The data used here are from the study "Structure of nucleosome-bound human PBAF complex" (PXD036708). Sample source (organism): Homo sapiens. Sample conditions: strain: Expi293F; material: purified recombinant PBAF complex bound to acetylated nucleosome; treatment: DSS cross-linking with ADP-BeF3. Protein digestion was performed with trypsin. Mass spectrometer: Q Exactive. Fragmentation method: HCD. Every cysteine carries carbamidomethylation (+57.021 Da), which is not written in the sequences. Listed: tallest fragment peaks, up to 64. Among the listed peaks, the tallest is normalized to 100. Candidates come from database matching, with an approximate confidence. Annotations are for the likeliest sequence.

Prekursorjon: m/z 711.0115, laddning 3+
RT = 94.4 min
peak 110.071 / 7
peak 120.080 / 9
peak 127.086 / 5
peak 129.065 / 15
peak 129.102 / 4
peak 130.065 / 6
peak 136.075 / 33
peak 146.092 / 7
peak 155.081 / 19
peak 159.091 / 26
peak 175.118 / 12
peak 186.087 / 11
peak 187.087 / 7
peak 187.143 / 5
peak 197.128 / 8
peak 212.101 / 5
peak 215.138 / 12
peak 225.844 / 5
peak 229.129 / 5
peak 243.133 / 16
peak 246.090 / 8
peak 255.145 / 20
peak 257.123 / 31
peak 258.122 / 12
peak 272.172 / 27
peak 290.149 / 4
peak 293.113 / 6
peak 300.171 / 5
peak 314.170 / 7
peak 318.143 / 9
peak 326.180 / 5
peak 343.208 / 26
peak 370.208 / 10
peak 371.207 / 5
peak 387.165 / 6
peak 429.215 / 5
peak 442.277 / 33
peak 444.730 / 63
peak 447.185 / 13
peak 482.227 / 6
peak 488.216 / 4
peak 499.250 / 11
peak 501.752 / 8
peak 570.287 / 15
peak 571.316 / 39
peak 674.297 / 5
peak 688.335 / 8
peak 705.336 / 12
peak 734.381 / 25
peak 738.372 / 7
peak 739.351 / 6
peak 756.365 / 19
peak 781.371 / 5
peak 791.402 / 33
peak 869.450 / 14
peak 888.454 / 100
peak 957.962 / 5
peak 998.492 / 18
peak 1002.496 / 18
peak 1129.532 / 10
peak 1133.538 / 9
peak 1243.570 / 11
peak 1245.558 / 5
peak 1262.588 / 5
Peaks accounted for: 175.12 -> y1 | 272.17 -> y2 | 343.21 -> y3 | 442.28 -> y4 | 571.32 -> y5 | 734.38 -> y6 | 791.40 -> y7 | 888.45 -> y8 | 444.73 -> y8^2 | 1002.50 -> y9 | 501.75 -> y9^2 | 1133.54 -> y10 | 1262.59 -> y11 | 688.34 -> y12^2 | 781.37 -> y13^2 | 129.07 -> b2 | 257.12 -> b3 | 370.21 -> b4 | 499.25 -> b5 | 570.29 -> b6 | 756.37 -> b7 | 869.45 -> b8 | 998.49 -> b9 | 1129.53 -> b10 | 1243.57 -> b11 | 255.15 -> y2-NH3 | 326.18 -> y3-NH3 | 1245.56 -> y11-NH3 | 482.23 -> b5-NH3 | 229.13 -> a3 | 705.34 -> prec-NH3^3 | 127.09 -> int PG-CO | 155.08 -> int PG | 186.09 -> int GQ | 212.10 -> int NP | 215.14 -> int LE-CO | 243.13 -> int LE | 246.09 -> int MN | 258.12 -> int AW | 293.11 -> int YE | 300.17 -> int WL | 314.17 -> int LEA | 318.14 -> int PGY | 371.21 -> int AWL | 387.17 -> int EAW | 429.22 -> int WLE | 447.19 -> int PGYE | 488.22 -> int LEMN | 136.08 -> imm Y | 159.09 -> imm W
Plausible peptides: {"AGQLEAWLEMNPGYEVAPR": "high"}
Modifications: none; Formula: C95H143N25O29S; Explained intensity: 91%; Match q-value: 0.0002; Taxon: Homo sapiens; Order taken from the database: A1-G2